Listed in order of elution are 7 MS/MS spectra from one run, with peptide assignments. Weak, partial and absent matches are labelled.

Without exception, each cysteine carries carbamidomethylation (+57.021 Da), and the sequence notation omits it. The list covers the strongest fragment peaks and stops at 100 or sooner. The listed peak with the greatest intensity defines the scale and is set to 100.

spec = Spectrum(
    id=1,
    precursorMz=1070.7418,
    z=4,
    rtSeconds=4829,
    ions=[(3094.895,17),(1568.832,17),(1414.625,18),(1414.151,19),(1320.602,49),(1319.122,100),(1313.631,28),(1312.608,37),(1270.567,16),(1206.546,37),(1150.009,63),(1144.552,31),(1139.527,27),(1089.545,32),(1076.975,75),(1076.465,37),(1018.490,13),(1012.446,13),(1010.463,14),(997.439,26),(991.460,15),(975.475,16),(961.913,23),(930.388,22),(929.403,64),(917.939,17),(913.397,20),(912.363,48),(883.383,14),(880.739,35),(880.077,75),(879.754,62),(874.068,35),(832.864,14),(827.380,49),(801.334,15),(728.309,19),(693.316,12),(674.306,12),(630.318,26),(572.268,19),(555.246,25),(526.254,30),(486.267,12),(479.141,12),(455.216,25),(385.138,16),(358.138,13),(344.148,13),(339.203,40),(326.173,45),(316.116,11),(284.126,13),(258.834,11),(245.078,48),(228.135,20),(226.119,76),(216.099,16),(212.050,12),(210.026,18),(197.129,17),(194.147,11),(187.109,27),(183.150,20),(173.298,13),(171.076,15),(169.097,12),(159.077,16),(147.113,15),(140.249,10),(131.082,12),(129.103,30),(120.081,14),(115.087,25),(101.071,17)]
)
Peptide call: no peptide assigned
Neutral mass: 4278.938 Da

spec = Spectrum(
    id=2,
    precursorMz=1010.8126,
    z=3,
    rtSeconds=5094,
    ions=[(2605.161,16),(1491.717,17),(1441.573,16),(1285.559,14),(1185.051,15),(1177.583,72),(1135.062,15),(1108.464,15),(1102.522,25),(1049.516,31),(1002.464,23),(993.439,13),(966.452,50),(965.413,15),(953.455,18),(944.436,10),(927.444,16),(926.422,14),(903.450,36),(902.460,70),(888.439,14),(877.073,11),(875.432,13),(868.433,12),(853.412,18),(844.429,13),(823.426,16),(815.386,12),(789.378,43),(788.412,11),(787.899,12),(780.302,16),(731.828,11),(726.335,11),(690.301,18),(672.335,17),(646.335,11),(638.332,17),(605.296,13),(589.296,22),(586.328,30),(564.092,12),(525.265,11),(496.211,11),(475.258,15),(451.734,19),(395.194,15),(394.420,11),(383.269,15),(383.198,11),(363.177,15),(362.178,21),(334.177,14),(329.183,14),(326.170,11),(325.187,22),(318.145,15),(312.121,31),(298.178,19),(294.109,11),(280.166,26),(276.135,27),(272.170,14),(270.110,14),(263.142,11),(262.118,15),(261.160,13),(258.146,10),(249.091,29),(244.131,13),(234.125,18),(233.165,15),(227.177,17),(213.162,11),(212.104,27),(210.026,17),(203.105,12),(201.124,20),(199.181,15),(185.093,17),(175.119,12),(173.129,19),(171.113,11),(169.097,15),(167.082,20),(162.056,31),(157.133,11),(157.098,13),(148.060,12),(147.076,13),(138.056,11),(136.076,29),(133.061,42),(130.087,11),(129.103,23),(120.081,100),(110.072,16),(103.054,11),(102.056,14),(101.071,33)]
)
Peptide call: no confident match
Neutral mass: 3029.416 Da

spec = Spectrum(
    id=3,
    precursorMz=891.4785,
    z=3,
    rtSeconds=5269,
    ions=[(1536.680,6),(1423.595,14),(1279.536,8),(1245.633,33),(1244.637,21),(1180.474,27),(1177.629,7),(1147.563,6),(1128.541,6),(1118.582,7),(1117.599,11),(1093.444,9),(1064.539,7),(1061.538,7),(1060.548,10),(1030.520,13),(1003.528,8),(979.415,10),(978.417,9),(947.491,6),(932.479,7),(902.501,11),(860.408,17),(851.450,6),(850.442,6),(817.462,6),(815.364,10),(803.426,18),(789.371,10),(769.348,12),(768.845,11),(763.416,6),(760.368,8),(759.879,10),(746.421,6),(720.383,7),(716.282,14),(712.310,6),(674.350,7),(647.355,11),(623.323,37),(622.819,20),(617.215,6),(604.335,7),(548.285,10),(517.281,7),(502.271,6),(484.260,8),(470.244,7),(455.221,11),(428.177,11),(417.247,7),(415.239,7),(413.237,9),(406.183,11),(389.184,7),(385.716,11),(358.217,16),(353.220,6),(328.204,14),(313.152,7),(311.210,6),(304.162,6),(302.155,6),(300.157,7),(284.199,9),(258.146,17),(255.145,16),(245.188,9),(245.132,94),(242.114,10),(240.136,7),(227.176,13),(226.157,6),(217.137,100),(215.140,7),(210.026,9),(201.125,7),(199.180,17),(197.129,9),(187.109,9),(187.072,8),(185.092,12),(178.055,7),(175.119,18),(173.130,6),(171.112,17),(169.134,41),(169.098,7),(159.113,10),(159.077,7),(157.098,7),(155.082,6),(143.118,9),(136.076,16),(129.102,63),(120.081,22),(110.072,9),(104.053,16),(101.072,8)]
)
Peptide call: IIGEISGTPVTDTASLNTVDADLTLR, strong
Modifications: none
Protein match: 65-kDa microtubule-associated protein 2 (AXG93_1847s1320, A0A176VFN2)
Location: 129-154
Organism: Marchantia polymorpha
Neutral mass: 2671.414 Da
Residues the ladder does not order: I5-S6, G7-L16, D20-L25
Peak annotations: y1 (175.119), a2 (199.180), b2 (227.176), b3 (284.199), b4 (413.237), y9++ (502.271), y7 (803.426), y8 (902.501), y9 (1003.528), y20++ (1030.520), y10 (1117.599)

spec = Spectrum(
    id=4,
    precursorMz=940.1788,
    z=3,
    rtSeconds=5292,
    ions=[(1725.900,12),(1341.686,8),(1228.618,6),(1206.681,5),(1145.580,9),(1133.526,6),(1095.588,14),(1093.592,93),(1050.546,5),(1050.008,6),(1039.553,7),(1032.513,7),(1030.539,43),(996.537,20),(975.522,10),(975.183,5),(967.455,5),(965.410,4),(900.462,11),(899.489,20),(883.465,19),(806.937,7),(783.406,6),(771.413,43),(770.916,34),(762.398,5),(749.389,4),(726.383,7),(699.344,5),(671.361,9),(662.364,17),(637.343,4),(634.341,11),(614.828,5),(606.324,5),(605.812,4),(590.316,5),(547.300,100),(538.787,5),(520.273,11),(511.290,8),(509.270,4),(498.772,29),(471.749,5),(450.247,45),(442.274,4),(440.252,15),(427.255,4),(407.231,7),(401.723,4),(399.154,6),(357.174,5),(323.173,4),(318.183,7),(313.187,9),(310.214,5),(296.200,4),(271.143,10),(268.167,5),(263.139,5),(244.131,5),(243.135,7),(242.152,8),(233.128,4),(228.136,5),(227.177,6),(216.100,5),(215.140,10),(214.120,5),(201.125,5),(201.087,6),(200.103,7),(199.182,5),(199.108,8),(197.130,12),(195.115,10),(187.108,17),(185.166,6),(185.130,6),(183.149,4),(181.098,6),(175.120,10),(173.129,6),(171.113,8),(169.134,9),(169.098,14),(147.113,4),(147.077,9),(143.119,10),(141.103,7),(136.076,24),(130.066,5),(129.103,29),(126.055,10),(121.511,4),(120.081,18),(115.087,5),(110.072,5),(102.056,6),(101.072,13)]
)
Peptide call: no reliable match
Neutral mass: 2817.515 Da

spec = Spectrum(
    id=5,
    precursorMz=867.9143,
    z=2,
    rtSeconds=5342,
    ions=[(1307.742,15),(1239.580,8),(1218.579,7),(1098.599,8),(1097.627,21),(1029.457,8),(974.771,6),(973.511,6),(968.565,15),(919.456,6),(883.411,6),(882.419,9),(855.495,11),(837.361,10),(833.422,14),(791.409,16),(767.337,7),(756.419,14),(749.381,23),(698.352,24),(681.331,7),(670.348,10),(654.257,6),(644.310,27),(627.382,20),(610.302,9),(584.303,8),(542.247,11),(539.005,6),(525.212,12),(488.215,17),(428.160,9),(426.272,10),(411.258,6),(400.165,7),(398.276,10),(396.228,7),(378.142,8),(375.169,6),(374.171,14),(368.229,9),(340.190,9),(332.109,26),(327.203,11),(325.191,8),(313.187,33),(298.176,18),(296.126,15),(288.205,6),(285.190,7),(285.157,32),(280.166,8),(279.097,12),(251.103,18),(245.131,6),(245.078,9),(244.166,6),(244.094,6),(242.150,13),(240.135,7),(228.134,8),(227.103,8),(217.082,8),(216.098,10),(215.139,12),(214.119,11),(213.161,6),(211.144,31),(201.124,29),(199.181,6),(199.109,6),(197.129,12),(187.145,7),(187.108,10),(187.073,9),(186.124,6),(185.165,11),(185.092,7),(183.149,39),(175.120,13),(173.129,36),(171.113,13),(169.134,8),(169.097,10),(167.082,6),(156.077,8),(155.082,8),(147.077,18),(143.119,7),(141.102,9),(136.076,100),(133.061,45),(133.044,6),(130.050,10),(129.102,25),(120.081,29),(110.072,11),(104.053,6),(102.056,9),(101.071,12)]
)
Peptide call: TVPLPFENPISEDYN, moderate
Neutral mass: 1733.814 Da
Peak annotations: imm. E (102.056), imm. F (120.081), y1 (133.061), imm. Y (136.076), a2 (173.129), b2 (201.124), y2-NH3 (279.097), b3-H2O (280.166), y2 (296.126), b3 (298.176), internal SED (332.109), internal PFE (374.171), b4 (411.258), internal PFEN (488.215), internal PISED (542.247), internal PLPFEN (698.352), y7 (837.361)

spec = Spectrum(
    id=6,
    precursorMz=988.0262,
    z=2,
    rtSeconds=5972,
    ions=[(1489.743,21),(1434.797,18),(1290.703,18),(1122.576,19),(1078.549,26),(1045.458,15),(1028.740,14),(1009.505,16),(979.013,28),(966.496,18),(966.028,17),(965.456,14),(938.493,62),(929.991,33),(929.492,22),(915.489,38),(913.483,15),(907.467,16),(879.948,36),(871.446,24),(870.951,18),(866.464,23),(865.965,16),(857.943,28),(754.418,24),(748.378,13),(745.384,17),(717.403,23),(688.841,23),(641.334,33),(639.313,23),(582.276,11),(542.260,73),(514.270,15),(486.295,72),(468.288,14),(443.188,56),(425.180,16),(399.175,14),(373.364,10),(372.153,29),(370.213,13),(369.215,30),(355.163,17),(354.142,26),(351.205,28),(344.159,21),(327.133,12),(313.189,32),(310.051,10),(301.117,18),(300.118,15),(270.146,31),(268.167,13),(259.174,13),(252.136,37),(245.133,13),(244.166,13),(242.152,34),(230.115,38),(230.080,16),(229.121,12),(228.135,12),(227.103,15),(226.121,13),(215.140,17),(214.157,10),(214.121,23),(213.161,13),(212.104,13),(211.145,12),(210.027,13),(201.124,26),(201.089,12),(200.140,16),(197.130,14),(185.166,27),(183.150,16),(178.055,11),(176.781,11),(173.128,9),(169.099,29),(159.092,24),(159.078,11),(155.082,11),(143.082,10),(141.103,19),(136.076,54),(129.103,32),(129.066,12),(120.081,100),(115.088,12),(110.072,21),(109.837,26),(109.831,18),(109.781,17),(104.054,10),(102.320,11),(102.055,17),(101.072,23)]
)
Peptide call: unknown
Neutral mass: 1974.038 Da

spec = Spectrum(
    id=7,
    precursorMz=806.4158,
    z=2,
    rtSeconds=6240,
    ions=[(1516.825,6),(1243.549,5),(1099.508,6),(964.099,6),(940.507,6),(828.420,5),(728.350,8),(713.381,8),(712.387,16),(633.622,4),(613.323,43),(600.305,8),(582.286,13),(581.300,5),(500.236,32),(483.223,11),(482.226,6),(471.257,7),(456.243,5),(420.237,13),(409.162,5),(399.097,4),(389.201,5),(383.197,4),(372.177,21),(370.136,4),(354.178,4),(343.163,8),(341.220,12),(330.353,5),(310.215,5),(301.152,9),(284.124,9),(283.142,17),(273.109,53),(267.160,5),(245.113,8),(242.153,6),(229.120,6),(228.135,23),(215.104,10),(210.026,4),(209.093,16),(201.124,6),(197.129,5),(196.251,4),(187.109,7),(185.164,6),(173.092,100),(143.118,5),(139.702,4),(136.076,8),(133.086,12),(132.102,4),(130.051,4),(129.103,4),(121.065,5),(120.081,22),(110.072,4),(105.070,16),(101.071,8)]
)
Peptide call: EVPSSLSAEFFSRR, very weak
Neutral mass: 1610.817 Da
Peak annotations: imm. F (120.081), a2 (201.124), b2 (229.120), b5-H2O (482.226), b5 (500.236), y10++ (600.305), b6 (613.323), y5 (712.387)

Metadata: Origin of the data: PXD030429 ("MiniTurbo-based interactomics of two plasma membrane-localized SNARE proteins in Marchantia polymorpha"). This sample is of Marchantia polymorpha origin. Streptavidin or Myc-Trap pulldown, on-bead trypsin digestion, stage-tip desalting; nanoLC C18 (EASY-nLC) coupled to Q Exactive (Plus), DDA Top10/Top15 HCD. Proteins were proteolysed with trypsin. MS instrument: Q Exactive | fragmentation: HCD.